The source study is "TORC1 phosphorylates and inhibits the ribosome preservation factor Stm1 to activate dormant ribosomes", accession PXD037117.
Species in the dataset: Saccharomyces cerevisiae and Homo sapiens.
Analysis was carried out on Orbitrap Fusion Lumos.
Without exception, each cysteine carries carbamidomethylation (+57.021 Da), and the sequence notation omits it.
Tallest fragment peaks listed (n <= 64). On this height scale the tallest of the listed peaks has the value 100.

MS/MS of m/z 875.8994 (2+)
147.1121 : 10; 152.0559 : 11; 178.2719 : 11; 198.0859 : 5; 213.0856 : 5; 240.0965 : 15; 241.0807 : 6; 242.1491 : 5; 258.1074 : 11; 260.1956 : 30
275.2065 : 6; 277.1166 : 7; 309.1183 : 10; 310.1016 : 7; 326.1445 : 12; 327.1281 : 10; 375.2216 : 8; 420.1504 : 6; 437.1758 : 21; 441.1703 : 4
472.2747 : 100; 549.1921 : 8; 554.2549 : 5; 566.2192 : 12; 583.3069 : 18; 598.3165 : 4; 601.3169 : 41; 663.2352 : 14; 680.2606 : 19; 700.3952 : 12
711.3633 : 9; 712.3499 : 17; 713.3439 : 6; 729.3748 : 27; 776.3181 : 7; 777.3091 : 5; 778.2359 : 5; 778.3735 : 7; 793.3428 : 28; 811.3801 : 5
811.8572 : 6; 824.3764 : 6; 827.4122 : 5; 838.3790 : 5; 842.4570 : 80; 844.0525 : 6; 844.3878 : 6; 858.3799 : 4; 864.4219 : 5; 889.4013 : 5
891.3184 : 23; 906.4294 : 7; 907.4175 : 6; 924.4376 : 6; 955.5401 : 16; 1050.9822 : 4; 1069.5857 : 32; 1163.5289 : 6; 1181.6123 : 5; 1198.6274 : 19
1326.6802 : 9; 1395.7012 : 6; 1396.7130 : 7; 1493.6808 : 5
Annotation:
147.1121	y1
213.0856	PD internal
240.0965	b2-H2O
241.0807	b2-NH3
242.1491	LQ internal
258.1074	b2
260.1956	y2
327.1281	b3-H3PO4
375.2216	y3
472.2747	y4
583.3069	y5-H2O
601.3169	y5
711.3633	y6-H2O
712.3499	y6-NH3
713.3439	y6-NH3 M+1
729.3748	y6
778.2359	b6-H2O
811.3801	y13(2+)
842.4570	y7
891.3184	b7-H2O
924.4376	b8-H3PO4
955.5401	y8
1069.5857	y9
1198.6274	y10
1326.6802	y11
1395.7012	y12-H3PO4
1396.7130	y12-H3PO4 M+1
1493.6808	y12
Proposed sequence: EQS(ph)QENILQEPDLK [high]
Elemental formula: C70H116N19O31P
Calculated monoisotopic mass: 1749.7822 Da
Precursor mass error: +1.2 ppm
Matched intensity: 64%
Bonds covered: 13 of 13
Precursor neutral mass: 1749.784 Da
Residues whose order the peaks leave open: none